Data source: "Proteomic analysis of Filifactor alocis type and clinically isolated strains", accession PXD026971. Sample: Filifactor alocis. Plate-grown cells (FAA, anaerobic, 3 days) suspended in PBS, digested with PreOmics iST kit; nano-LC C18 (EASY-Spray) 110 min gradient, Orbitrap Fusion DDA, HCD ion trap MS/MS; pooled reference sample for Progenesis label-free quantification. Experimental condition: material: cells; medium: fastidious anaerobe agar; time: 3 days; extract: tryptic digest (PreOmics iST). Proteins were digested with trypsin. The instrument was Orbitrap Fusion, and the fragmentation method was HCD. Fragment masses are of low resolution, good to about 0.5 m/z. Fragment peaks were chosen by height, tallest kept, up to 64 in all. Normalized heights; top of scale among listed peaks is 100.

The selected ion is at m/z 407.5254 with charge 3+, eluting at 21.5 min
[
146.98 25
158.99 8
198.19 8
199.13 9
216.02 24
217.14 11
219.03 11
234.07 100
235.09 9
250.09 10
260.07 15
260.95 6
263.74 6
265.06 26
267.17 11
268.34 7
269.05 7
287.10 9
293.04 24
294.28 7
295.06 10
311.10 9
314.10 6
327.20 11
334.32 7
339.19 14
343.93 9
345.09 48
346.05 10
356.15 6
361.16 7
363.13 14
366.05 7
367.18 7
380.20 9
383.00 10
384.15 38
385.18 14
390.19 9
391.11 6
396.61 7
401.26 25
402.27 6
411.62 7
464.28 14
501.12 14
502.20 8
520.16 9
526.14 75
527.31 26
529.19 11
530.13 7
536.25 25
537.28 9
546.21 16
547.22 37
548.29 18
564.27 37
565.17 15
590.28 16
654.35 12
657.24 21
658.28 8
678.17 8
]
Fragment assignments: 146.98 [y1+ +K], 234.07 [y2+ +S], 363.13 [y3+ +E], 526.14 [y4+ +Y], 263.74 [y4++], 657.24 [y5+ +M], 547.22 [y9++], 287.10 [b3+ +KGT], 401.26 [b4+ +N], 564.27 [b5+ +Y], 345.09 [y3-H2O+], 269.05 [b3-H2O+], 384.15 [b4-NH3+], 402.27 [b4+ 13C], 527.31 [y4+ 13C], 565.17 [b5+ 13C], 658.28 [y5+ 13C]
ID: KGTNYMYESK - 99%
Mods: none | Formula: C53H81N13O18S | Precursor error: +0.0 ppm | Explained intensity: 49% | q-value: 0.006 | Protein match: Copper amine oxidase domain protein (HMPREF0389_01225, D6GSY8) | Protein positions: 547-556 | Measured neutral mass: 1219.554 Da | Residues whose order the peaks leave open: G2-T3